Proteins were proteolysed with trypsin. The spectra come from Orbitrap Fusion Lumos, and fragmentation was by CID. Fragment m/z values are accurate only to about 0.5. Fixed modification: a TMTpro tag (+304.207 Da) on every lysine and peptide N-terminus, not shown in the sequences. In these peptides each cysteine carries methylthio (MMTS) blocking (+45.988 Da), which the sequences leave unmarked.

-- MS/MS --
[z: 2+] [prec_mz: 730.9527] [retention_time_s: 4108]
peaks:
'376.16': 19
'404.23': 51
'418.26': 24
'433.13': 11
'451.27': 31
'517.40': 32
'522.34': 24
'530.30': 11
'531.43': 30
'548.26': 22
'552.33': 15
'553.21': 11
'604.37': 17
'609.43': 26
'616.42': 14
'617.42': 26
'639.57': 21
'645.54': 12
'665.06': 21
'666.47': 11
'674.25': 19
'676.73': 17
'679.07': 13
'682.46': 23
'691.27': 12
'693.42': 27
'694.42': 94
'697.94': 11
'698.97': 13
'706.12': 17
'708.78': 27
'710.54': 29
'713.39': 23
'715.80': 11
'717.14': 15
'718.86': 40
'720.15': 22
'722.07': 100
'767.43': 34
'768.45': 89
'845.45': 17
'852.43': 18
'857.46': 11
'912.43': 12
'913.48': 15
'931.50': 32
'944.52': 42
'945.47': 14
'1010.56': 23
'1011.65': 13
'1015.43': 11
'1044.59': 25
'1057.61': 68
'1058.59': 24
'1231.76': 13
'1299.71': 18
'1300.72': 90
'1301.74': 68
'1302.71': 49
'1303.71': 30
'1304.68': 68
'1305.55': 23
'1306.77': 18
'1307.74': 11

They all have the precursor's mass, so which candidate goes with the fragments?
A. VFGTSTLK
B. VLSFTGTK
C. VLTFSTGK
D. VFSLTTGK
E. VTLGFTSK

Select B (VLSFTGTK). For the b and y ions, the match counts are 5 for A, 12 for B, 8 for C, 7 for D and 5 for E.

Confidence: 99%
Annotated peaks: 722.07 (parent-H2O++) | 1057.61 (y7) | 404.23 (b1) | 944.52 (y6) | 517.40 (b2) | 451.27 (y1) | 710.54 (y4) | 693.42 (y4-NH3) | 609.43 (y3) | 1058.59 (y7 13C) | 1010.56 (b7) | 852.43 (b5) | 604.37 (b3) | 552.33 (y2) | 945.47 (y6 13C) | 1011.65 (b7 13C) | 857.46 (y5)